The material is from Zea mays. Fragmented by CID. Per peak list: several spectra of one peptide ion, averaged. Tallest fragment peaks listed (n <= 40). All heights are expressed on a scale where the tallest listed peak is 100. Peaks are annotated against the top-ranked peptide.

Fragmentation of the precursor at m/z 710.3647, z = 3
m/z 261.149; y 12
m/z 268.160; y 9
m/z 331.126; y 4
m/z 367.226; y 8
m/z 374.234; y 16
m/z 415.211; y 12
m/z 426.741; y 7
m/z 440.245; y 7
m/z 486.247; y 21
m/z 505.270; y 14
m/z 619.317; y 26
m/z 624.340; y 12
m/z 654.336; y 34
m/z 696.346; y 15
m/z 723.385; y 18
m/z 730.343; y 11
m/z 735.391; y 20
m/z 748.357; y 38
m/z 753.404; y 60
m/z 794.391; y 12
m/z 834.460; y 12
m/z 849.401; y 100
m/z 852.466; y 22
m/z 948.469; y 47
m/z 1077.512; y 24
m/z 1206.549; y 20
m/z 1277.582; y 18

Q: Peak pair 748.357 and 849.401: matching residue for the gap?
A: The observed gap, 101.044, agrees with the residue mass of threonine (T), 101.048.

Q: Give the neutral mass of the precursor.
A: 2128.072 Da; that is (m/z − 1.00728) times 3.

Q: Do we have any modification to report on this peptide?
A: No, none.

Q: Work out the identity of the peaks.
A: 261.149 -> y(3), 374.234 -> y(4), 505.270 -> y(5), 619.317 -> y(6), 748.357 -> y(7), 849.401 -> y(8), 948.469 -> y(9), 1077.512 -> y(10), 1206.549 -> y(11), 1277.582 -> y(12), 415.211 -> b(4), 486.247 -> b(5), 654.336 -> b(7), 753.404 -> b(8), 852.466 -> b(9), 730.343 -> y(7)-H2O, 735.391 -> b(8)-H2O, 834.460 -> b(9)-H2O, 268.160 -> int. PAV, 367.226 -> int. PAVV

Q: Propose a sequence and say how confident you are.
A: TVVDAPAVVAEEVTENMLGGK
Match confidence: near certain

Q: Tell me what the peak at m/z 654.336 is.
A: The peak at m/z 654.336 is b(7): the first 7 residues (TVVDAPA), charge 1+.